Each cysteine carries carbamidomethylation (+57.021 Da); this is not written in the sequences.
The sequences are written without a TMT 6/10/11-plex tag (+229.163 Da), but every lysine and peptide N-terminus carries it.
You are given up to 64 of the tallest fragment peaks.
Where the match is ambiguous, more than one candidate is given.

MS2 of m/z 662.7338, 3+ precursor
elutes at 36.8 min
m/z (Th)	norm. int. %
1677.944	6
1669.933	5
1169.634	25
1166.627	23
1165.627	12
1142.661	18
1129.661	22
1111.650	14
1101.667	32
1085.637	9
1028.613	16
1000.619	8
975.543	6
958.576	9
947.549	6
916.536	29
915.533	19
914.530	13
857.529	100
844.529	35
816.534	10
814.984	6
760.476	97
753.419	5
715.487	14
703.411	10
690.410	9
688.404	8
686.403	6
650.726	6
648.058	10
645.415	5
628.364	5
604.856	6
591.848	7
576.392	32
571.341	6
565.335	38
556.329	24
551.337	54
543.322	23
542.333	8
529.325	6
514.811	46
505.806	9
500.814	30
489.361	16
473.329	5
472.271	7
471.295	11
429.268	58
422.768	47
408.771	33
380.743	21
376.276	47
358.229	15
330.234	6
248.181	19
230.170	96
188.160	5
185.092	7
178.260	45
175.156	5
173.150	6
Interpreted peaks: 857.529 is y6; 760.476 is y5; 230.170 is tag ion; 429.268 is y6++; 376.276 is y1; 422.768 is b3++; 514.811 is b5++; 565.335 is b6++; 844.529 is b3; 1101.667 is a6; 576.392 is y3; 556.329 is b6-H2O++; 1129.661 is b6; 380.743 is y5++; 1142.661 is y9; 489.361 is y2; 1028.613 is b5; 358.229 is b1; 715.487 is b2; 1111.650 is b6-H2O; 471.295 is b4++; 816.534 is a3; 958.576 is y7; 505.806 is b5-H2O++; 1000.619 is a5; 185.092 is int(PS); 814.984 is y11++; 330.234 is a1; 604.856 is b7-H2O++; 645.415 is y4-H2O
Proposed peptide: QKEPSTPPSSLK [near certain]
Calculated mass: 1985.1766 Da; Precursor mass error: +1.5 ppm; Intensity explained: 65%; Organism: Cricetulus griseus; Precursor neutral mass: 1985.180 Da; Residues whose order the peaks leave open: P8-S9

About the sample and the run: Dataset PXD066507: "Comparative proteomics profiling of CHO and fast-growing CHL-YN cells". Sample: Cricetulus griseus. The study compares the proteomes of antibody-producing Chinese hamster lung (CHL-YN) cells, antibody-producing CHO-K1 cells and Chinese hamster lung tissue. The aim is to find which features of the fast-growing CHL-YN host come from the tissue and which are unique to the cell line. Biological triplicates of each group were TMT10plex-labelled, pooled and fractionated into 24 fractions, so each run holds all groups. Conditions of this sample: tmt channels: CHO-K1-IgG cells, CHL-YN-IgG cells, lung tissue (triplicates); fraction: 12. Enzyme: trypsin. MS2 spectra: HCD, acquired on Orbitrap Fusion Lumos.